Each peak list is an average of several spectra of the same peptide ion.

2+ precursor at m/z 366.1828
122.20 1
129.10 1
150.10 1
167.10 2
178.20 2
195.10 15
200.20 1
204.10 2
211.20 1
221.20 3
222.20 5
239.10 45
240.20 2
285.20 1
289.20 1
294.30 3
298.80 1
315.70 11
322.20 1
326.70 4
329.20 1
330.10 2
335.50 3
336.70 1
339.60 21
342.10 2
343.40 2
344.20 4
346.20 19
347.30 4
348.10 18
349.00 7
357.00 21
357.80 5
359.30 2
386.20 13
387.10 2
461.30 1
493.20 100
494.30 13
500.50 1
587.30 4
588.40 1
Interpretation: THFGGGR, probability 98%
Mods: none
Theoretical neutral mass: 730.3511 Da
Intensity explained: 65%
Bonds covered: 3 of 6
Taxon: Schizosaccharomyces pombe
Residues the ladder does not order: G4-R7
Marked peaks: 346.20 (y4); 493.20 (y5); 315.70 (y6++); 239.10 (b2); 386.20 (b3); 221.20 (b2-H2O); 357.00 (p-H2O++); 387.10 (b3 iso1); 494.30 (y5 iso1)

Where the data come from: Source species: Schizosaccharomyces pombe. Fragmentation was carried out by CID. The fragment scans are low resolution (about ±0.5 m/z).